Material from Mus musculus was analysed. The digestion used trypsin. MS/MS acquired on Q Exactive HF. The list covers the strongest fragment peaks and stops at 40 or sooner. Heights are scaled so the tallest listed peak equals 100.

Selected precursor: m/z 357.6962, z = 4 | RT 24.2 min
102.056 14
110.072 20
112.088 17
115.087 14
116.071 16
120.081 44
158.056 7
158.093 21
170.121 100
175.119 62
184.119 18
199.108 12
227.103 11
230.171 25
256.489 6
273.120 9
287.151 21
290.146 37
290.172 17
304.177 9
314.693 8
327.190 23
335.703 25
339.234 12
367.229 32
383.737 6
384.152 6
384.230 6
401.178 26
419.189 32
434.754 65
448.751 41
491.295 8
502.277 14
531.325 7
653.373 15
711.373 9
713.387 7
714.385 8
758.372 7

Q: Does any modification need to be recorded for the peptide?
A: Yes, the peptide carries a TMT 6/10/11-plex tag on the N-terminus.

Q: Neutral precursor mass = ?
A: It is 1426.756 Da, since (m/z − 1.00728) × 4 gives that value.

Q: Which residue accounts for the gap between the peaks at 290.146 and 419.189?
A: Subtraction gives 129.043, which matches the residue mass of glutamate (E) (129.043).

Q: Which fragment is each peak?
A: 102.06 [E immonium], 110.07 [H immonium], 112.09 [R-NH3 immonium], 120.08 [F immonium], 158.09 [y1-NH3], 175.12 [y1], 184.12 [b1^2], 199.11 [internal-PE-CO], 227.10 [internal-PE], 230.17 [cleaved tag], 256.49 [b4^3], 273.12 [y2-NH3], 290.15 [y2], 304.18 [internal-FR], 327.19 [b3-NH3^2], 335.70 [b3^2], 339.23 [a1], 367.23 [b1], 384.23 [b4^2], 401.18 [y3-H2O], 419.19 [y3], 448.75 [b5^2], 653.37 [b3-NH3], 714.39 [prec^2], 758.37 [y6]

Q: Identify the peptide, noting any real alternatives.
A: {"(tmt)-HFRPELEDR": "99%"}

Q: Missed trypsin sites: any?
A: Zero missed sites.

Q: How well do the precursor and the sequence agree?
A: The calculated m/z comes out at 357.6953, for an error of +2.6 ppm.

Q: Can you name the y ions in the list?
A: y1, y2, y3 and y6.